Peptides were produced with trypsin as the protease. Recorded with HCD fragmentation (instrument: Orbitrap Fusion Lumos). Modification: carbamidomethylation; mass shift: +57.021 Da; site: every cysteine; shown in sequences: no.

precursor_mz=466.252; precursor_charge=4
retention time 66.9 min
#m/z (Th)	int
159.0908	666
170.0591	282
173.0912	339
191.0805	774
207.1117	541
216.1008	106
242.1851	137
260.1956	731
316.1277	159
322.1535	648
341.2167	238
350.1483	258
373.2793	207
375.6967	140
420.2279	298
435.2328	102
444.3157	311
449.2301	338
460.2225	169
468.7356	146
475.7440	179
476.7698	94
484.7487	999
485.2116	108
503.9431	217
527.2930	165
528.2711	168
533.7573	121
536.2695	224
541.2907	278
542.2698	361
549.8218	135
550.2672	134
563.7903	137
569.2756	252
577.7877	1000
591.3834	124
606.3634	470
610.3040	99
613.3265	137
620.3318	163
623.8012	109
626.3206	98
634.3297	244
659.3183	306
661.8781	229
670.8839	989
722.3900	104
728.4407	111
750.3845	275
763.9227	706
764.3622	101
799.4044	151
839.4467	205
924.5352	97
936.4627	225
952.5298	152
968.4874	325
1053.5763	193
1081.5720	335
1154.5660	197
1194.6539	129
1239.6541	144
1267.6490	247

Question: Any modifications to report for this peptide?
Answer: No, there is none to report.

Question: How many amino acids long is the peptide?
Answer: 15 residues.

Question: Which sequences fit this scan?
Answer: TAYWELVRDHFAILK (confident)

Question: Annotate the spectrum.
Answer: 159.0908 imm. W, 173.0912 b2, 242.1851 y2-H2O, 260.1956 y2, 373.2793 y3, 444.3157 y4, 549.8218 y9(2+), 591.3834 y5, 606.3634 y10(2+), 661.8781 y11-H2O(2+), 670.8839 y11(2+), 728.4407 y6, 763.9227 y12(2+), 764.3622 b6

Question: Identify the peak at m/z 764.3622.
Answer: The ion at m/z 764.3622 is b6, corresponding to the first 6 residues (TAYWEL), charge 1+.